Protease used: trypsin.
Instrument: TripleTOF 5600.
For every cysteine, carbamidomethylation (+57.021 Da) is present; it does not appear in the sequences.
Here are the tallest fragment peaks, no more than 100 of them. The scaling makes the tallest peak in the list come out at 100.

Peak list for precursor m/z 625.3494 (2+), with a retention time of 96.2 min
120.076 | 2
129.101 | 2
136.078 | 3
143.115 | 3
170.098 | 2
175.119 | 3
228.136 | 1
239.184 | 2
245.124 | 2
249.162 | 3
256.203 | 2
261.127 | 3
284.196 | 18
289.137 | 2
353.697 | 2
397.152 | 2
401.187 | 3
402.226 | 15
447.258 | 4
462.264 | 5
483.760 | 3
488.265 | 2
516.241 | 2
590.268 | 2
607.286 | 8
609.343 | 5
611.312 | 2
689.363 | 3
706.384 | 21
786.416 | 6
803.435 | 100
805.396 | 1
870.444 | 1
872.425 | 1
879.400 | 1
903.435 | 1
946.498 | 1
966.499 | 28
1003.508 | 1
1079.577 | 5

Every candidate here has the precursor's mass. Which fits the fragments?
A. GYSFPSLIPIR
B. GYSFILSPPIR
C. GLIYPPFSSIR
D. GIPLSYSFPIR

C

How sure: 99%
Peak labels:
- imm(Y), 136.078
- y1, 175.119
- a3, 256.203
- b3, 284.196
- y6(2+), 353.697
- y7(2+), 402.226
- b4, 447.258
- y4, 462.264
- y8(2+), 483.760
- PPFSS internal, 516.241
- y6-NH3, 689.363
- y6, 706.384
- y7-NH3, 786.416
- y7, 803.435
- y8, 966.499
- y9, 1079.577